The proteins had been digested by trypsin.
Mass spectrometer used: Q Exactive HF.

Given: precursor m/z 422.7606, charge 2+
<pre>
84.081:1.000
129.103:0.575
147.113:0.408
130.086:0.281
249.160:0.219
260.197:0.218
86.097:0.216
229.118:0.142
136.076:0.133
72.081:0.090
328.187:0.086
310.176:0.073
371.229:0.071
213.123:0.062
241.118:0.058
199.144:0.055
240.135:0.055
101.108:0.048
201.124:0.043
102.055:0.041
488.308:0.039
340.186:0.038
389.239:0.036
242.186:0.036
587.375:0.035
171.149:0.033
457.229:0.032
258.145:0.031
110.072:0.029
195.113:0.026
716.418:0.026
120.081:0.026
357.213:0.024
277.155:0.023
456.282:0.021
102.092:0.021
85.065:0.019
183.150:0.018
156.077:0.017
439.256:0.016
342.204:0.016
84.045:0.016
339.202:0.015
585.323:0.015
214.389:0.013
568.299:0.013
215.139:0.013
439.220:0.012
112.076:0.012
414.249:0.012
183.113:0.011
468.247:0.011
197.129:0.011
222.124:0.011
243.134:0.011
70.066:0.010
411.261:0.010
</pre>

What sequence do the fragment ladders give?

A neutral mass of 843.507 Da follows from the precursor at m/z 422.7606 with charge 2+.

From a start of water plus a proton (19.018), the y ions read from the C-terminal end:
y1 147.113: +128.095 = K
y2 260.197: +113.084 = L/I
y3 389.239: +129.042 = E
y4 488.308: +99.069 = V
y5 587.375: +99.067 = V
y6 716.418: +129.043 = E
Remaining mass between the last y ion and MH+: 128.10 = K

Reading the b ions from the N-terminus, with a proton (1.007) as the start:
b2 258.145: +257.138 = possibly E + K, or R + T (order not shown)
b3 357.213: +99.068 = V
b4 456.282: +99.069 = V
b5 585.323: +129.041 = E
From the final b ion to the whole peptide (MH+ minus water): 241.18 = possibly K + L/I (order not shown)

The spectrum is assigned to KEVVELK, calculated mass 843.507 Da. The masses do not tell L from I, so that choice is not read from the ladders.

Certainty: 0.99
Fragment annotation:
y1: 147.113
y2: 260.197
y3: 389.239
y4: 488.308
y5: 587.375
y6: 716.418
b2: 258.145
b3: 357.213
b4: 456.282
b5: 585.323
y1-18: 129.103
y1-17: 130.086
y2-18: 242.186
y3-18: 371.229
b2-18: 240.135
b2-17: 241.118
b3-18: 339.202
b3-17: 340.186
b4-17: 439.256
b5-17: 568.299
a1: 101.108
precursor-17^2: 414.249
EVV-18 internal: 310.176
EVV internal: 328.187
VEL internal: 342.204
EVVE internal: 457.229
immonium V: 72.081
immonium E-18: 84.045
immonium K-17: 84.081
immonium L/I: 86.097
immonium E: 102.055